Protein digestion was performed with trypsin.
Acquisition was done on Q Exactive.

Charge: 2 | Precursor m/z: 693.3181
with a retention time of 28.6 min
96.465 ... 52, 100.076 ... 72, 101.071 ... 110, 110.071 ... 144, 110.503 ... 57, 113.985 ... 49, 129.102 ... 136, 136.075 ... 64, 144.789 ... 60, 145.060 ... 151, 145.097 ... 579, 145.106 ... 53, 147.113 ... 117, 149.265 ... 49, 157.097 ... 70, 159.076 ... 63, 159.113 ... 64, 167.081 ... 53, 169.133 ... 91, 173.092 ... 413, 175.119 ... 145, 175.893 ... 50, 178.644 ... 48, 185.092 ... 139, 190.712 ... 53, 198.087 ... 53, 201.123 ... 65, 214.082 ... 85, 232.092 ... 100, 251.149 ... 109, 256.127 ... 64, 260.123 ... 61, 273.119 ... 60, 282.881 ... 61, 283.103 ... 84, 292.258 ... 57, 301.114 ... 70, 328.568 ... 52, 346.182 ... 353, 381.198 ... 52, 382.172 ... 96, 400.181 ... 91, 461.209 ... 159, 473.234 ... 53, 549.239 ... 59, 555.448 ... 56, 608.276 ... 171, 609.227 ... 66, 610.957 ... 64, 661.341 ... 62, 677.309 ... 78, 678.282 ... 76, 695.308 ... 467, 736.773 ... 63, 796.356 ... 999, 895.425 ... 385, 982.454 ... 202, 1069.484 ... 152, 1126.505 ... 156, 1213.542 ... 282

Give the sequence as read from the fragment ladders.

Precursor m/z 693.3181 at 2+ works out to 1384.622 Da neutral mass.

Beginning at water plus a proton (19.018), read the y ions from the C-terminus:
y1 175.119: +156.101 = R
y3 346.182: +171.063 = tentatively G + N, order unknown
y4 461.209: +115.027 = D
y5 608.276: +147.067 = F
y6 695.308: +87.032 = S
y7 796.356: +101.048 = T
y8 895.425: +99.069 = V
y9 982.454: +87.029 = S
y10 1069.484: +87.030 = S
y11 1126.505: +57.021 = G
y12 1213.542: +87.037 = S
The whole peptide (MH+) lies 172.09 above the last y ion, matching tentatively A + T, order unknown

b series, N-terminal end first, starting from the mass of a proton (1.007):
b2 173.092: +172.085 = tentatively A + T, order unknown
b3 260.123: +87.031 = S

That gives {172.085}SGSSVTSFD{171.063}R; these steps do not settle the rest.

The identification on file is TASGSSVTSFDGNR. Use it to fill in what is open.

Gap 172.085 -> TA (172.085)
Gap 171.063 -> GN (171.064)
Peptide mass: 1384.622 Da (calculated).

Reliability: 0.99
Peaks accounted for: [(796.356, "y7"), (145.097, "a2"), (695.308, "y6"), (173.092, "b2"), (895.425, "y8"), (346.182, "y3"), (1213.542, "y12"), (982.454, "y9"), (608.276, "y5"), (461.209, "y4"), (1126.505, "y11"), (1069.484, "y10"), (145.060, "SG internal"), (175.119, "y1"), (232.092, "SGS internal"), (214.082, "SGS-H2O internal"), (678.282, "y6-NH3"), (201.123, "VT internal"), (159.076, "AS internal"), (260.123, "b3")]